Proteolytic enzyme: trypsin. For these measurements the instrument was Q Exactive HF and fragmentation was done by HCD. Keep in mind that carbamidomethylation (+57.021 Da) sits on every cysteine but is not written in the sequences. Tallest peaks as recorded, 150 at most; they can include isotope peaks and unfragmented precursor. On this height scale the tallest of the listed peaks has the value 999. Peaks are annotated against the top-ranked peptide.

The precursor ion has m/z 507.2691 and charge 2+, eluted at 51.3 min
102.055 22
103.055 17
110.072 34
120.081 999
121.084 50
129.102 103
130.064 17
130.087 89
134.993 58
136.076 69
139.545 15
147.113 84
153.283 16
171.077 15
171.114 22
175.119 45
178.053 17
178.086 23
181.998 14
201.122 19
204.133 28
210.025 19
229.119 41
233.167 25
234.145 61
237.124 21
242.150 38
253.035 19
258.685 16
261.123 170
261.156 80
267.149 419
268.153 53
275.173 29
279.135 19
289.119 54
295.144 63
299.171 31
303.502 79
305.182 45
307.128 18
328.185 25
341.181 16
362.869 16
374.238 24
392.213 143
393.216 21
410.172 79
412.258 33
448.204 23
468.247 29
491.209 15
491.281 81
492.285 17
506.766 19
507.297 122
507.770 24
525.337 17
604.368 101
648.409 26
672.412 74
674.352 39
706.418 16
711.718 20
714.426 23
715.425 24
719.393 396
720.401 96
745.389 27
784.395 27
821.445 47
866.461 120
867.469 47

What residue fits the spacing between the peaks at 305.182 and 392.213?
The step is 87.031; serine (S) has residue mass 87.032 and matches it.

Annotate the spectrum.
y1 +K at 147.113, y2 +S at 234.145, y3 +A at 305.182, y4 +S at 392.213, y5 +V at 491.281, y6 +L at 604.368, y7 +D at 719.393, y8 +F at 866.461, b2 +FF at 295.144, b3 +D at 410.172, y1-H2O at 129.102, y1-NH3 at 130.087, a2 at 267.149, int DL-CO at 201.122, int DL at 229.119, int DLV at 328.185, imm F at 120.081, imm F isotope at 121.084, a2 isotope at 268.153, y4 isotope at 393.216, y5 isotope at 492.285, y7 isotope at 720.401, y8 isotope at 867.469

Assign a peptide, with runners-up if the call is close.
FFDLVSASK [firm]

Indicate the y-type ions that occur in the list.
y1, y2, y3, y4, y5, y6, y7 and y8.

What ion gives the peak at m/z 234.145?
m/z 234.145 is y2: the last 2 residues (SK), charge 1+.